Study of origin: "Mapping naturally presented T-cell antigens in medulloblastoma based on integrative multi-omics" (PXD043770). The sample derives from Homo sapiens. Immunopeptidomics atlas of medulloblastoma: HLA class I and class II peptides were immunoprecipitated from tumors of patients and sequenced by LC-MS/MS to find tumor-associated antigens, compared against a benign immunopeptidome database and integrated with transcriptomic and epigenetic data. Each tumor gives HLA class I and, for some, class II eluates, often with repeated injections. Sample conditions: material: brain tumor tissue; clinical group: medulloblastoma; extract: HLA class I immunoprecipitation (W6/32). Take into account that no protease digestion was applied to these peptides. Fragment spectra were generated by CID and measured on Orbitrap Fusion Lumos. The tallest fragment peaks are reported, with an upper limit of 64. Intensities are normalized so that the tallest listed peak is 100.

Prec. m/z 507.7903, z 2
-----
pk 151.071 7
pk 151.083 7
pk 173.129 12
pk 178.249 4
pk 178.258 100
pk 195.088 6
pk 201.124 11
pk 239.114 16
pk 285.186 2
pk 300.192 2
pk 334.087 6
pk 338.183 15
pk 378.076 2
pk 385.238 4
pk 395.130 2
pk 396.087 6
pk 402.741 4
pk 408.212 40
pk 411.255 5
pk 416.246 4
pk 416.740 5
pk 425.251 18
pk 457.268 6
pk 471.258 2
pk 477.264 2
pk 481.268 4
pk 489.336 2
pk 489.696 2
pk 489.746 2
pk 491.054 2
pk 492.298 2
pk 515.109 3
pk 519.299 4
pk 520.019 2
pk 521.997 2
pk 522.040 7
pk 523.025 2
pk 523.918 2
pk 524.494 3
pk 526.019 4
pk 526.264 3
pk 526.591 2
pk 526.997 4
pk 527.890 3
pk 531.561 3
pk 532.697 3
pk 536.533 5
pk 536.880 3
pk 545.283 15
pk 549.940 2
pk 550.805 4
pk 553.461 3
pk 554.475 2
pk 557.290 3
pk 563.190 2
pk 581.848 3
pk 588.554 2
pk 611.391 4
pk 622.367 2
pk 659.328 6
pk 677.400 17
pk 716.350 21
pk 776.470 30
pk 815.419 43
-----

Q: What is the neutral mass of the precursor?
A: That works out to 1013.566 Da: (m/z − 1.00728) × 2.

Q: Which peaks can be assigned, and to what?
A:
- y6, 677.400
- y7 +V, 776.470
- y8++ +H, 457.268
- b2 +TH, 239.114
- b3 +V, 338.183
- b6 +GKV, 622.367
- b8++ +NI, 425.251
- b8-H2O++, 416.246
- b8-NH3++, 416.740

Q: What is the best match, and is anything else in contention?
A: THVGKVNIF - firm

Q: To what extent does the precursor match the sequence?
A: Error in ppm: +0.2 (calculated m/z 507.7902).

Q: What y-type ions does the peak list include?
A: y6, y7 and y8.

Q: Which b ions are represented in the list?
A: b2, b3, b6 and b8.

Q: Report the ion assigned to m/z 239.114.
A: The peak at m/z 239.114 comes from b2, that is, the first 2 residues (TH), charge 1+.